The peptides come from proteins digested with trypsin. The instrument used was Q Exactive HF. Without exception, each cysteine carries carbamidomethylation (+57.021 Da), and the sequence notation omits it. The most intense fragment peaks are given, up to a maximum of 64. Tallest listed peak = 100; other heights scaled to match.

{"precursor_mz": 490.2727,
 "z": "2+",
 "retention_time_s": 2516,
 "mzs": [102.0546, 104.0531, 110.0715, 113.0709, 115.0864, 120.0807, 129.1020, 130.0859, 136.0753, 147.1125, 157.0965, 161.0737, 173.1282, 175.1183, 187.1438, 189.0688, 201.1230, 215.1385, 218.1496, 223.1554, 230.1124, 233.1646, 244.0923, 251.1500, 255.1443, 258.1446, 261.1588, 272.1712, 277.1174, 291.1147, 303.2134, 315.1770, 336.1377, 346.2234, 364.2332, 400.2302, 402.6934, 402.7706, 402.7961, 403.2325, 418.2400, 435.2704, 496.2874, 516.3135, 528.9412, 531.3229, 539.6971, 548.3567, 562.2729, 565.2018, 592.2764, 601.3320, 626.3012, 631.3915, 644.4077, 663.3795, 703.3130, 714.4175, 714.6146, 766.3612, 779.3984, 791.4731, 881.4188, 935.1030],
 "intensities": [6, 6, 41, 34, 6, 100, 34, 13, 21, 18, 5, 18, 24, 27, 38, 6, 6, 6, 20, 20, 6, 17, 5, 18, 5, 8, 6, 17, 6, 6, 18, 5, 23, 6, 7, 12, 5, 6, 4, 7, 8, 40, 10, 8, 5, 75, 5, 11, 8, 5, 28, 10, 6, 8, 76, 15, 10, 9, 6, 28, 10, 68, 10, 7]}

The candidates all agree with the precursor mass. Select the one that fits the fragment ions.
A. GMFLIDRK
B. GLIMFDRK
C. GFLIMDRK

Answer: A
Count of matched b and y ions: 8 for A, 3 for B and 3 for C.

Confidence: almost certain, 99%
Annotated peaks: {"y1": 147.11, "y2": 303.21, "y3": 418.24, "y4": 531.32, "y5": 644.41, "y6": 791.47, "b2": 189.07, "b3": 336.14, "y1-H2O": 129.10, "y1-NH3": 130.09, "y3-H2O": 400.23, "a2": 161.07, "immonium M": 104.05, "immonium F": 120.08}
Apparently also in the isolation window: HIIALTTQMQDAK (3+), giving y2 218.15, b2 251.15, b3 364.23, b4 435.27, b5 548.36, y5 592.28